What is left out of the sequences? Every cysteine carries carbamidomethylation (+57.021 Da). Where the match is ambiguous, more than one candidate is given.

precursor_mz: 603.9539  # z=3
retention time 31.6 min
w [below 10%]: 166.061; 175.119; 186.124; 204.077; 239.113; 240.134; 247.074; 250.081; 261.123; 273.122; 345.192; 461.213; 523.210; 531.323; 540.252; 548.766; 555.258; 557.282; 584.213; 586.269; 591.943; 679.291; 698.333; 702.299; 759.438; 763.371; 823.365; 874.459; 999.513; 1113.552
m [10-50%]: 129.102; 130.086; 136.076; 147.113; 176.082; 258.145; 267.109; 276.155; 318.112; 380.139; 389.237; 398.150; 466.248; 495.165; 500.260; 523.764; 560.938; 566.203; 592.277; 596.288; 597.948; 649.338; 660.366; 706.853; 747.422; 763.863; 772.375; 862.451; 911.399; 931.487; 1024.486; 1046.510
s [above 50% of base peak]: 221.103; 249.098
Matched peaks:
mz,ion
147.113,y1 +K
276.155,y2 +E
389.237,y3 +L
747.422,y6 +TKE
862.451,y7 +D
999.513,y8 +H
500.260,y8(2+)
1113.552,y9 +N
557.282,y9(2+)
649.338,y11(2+) +AI
706.853,y12(2+) +D
772.375,y13(2+) +M
560.938,y14(3+) +H
267.109,b2 +EH
398.150,b3 +M
584.213,b5 +DA
129.102,y1-H2O
130.086,y1-NH3
258.145,y2-H2O
548.766,y9-NH3(2+)
698.333,y12-NH3(2+)
763.371,y13-H2O(2+)
763.863,y13-NH3(2+)
249.098,b2-H2O
380.139,b3-H2O
495.165,b4-H2O
566.203,b5-H2O
679.291,b6-H2O
523.210,b9-H2O(2+)
702.299,b12-H2O(2+)
823.365,b14-H2O(2+)
239.113,a2
597.948,p-H2O(3+)
247.074,MD internal
318.112,MDA internal
Plausible peptides: {"EHMDAINHDTKELEK": "99%"}
Molecular formula: C75H120N22O28S | Calculated monoisotopic mass: 1808.8363 Da | Cleavages seen: 12 of 14 | From protein: Structural maintenance of chromosomes protein 3 (SMC3, Q9UQE7) | Protein positions: 910-924 | Organism: Homo sapiens | Order not fixed by the main ion series: T10-E12

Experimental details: Taxon: Homo sapiens. Conditions of this sample: strain: LoVo. Digestion of the proteins employed trypsin. Fragmentation method: HCD.